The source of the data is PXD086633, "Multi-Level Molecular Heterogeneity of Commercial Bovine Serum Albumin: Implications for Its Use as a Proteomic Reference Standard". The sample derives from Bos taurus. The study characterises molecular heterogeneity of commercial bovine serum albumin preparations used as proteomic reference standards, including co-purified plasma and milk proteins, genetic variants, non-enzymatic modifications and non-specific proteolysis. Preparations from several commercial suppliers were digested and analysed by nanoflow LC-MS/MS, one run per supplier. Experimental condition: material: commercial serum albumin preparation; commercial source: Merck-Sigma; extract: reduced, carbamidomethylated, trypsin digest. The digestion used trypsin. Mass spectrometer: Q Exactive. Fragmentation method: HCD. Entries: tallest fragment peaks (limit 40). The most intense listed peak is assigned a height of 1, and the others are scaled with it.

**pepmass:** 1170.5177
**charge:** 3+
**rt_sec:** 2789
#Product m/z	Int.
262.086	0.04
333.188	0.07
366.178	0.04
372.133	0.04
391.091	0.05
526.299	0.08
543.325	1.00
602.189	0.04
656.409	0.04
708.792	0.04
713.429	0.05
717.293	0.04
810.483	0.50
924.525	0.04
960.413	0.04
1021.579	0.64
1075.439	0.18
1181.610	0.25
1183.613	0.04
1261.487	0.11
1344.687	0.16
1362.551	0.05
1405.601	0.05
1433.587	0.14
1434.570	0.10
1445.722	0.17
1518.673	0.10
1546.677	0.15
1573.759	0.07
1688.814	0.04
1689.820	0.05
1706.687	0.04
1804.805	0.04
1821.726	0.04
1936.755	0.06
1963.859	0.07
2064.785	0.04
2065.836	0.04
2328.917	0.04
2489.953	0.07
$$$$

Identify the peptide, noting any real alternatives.
TC(cam)QGNGRWDGETAIC(cam)DDGATYC(cam)PNPGIPLGTR
Confidence: 0.99
Other candidates: none

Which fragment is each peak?
262.086: b2 | 333.188: y3 | 366.178: internal PNPG | 372.133: b3-H2O | 391.091: internal C(cam)DD | 526.299: y5-NH3 | 543.325: y5 | 656.409: y6 | 713.429: y7 | 717.293: b13^2 | 810.483: y8 | 924.525: y9 | 960.413: b8 | 1021.579: y10 | 1075.439: b9 | 1181.610: y11 | 1362.551: b12 | 1433.587: b13 | 1445.722: y13 | 1518.673: a14 | 1546.677: b14 | 1688.814: y16 | 1689.820: y16 13C | 1706.687: b15 | 1821.726: b16 | 1936.755: b17 | 1963.859: y18 | 2328.917: b21

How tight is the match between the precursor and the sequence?
The mass error is +3.4 ppm, as the calculated m/z is 1170.5138.

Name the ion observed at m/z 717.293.
For m/z 717.293, the assignment is b13^2: the first 13 residues (TCQGNGRWDGETA), charge 2+.